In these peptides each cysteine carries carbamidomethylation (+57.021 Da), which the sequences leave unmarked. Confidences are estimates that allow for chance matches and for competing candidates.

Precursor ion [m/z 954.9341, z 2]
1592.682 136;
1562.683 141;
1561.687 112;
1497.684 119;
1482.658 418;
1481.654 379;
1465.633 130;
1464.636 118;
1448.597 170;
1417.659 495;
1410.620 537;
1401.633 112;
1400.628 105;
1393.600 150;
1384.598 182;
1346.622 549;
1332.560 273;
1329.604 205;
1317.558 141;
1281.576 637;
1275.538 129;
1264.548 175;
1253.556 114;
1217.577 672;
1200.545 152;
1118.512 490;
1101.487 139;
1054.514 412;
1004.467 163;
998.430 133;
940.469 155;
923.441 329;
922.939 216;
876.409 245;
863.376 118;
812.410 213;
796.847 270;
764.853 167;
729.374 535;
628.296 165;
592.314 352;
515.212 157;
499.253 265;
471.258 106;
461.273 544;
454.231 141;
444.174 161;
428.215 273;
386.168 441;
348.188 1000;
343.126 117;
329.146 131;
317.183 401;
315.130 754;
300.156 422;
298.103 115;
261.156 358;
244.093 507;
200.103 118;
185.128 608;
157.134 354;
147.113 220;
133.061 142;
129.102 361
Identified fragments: 348.188 [y3] | 315.130 [ADQ internal] | 1217.577 [y10-CH4SO] | 1281.576 [y10] | 185.128 [b2] | 1346.622 [y11-CH4SO] | 461.273 [y4] | 1410.620 [y11] | 729.374 [y6] | 244.093 [DQ internal] | 1417.659 [y12-CH4SO] | 1118.512 [y9] | 386.168 [ADQA internal] | 300.156 [b3] | 1482.658 [y12 iso1] | 1054.514 [y9-CH4SO] | 1481.654 [y12] | 129.102 [y1-H2O] | 261.156 [y2] | 157.134 [a2] | 592.314 [y5] | 923.441 [prec-CH4SO(2+) iso1] | 428.215 [b4] | 796.847 [y13-NH3(2+)] | 499.253 [b5] | 876.409 [y7] | 147.113 [y1] | 922.939 [prec-CH4SO(2+)] | 812.410 [y7-CH4SO] | 1384.598 [b12-CH4SO] | 1264.548 [y10-NH3] | 1448.597 [b12] | 628.296 [b6] | 1004.467 [y8] | 444.174 [DQAQ[+0.9840] internal] | 940.469 [y8-CH4SO] | 1393.600 [y11-NH3] | 1317.558 [b11] | 1562.683 [b13 iso1] | 1101.487 [y9-NH3] | 1592.682 [y13-NH3] | 329.146 [QAQ[+0.9840] internal] | 1465.633 [y12-NH3 iso1] | 1497.684 [b13-CH4SO] | 200.103 [QA internal] | 1464.636 [y12-NH3] | 1253.556 [b11-CH4SO] | 1561.687 [b13] | 471.258 [a5]
Top candidate: IADQAQ[+0.9840]YNQM[+15.9949]HMLSNK (prob. 0.99)
Modified residues: deamidation on Q6 and oxidation on M10
Formula: C79H125N23O28S2
Error: +1.6 ppm
Share of listed intensity explained: 86%
Precursor neutral mass: 1907.854 Da

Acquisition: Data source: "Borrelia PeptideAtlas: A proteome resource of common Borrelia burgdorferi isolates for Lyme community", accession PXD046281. The sample was prepared from Borreliella burgdorferi. Conditions of this sample: run type: fraction series; strain: B31-5A4; extract: total proteome, high pH reversed-phase fractionation; fraction: fraction 14.